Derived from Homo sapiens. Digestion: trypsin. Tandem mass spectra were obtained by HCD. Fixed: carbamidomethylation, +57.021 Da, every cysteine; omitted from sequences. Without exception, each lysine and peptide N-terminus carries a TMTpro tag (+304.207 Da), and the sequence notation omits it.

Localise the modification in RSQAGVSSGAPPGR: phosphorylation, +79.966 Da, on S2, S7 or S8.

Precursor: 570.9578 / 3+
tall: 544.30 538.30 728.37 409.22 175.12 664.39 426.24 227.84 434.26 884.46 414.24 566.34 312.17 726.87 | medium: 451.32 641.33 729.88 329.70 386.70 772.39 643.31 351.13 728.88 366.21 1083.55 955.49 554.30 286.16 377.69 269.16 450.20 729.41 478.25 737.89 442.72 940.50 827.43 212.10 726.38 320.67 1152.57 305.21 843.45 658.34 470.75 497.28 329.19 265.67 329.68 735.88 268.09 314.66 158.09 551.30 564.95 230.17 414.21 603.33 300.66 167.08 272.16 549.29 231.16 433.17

The peptide is RS[+79.9663]QAGVSSGAPPGR, with the modification on S2. Fits S2, not S7: y(8) at 728.37, y(10) at 884.46 and y(12) at 1083.55. y(7) at 641.33, y(8) at 728.37 and y(10) at 884.46: consistent with S2, not with S8.

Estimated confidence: 99%
Fragment ions:
prec-H3PO4+++	538.30
y(8)	728.37
y(4)-NH3	409.22
y(1)	175.12
y(4)	426.24
y(10)	884.46
y(3)-NH3	312.17
y(7)	641.33
b(3)-H3PO4++	329.70
b(10)++	643.31
y(12)	1083.55
y(11)	955.49
y(6)	554.30
y(11)++	478.25
b(5)++	442.72
y(9)	827.43
y(13)-H3PO4	1152.57
cleaved tag	305.21
y(5)	497.28
y(3)	329.19
b(2)-H3PO4++	265.67
b(2)++	314.66
y(1)-NH3	158.09
prec-H2O+++	564.95
b(4)++	414.21
b(1)++	231.16
Likely also present: EHSNPNYDK, charge 3, m/z 571.30; its peaks: y(1) 451.32, y(2) 566.34, b(3) 658.34, y(3) 729.41, b(4) 772.39, y(4) 843.45, y(5) 940.50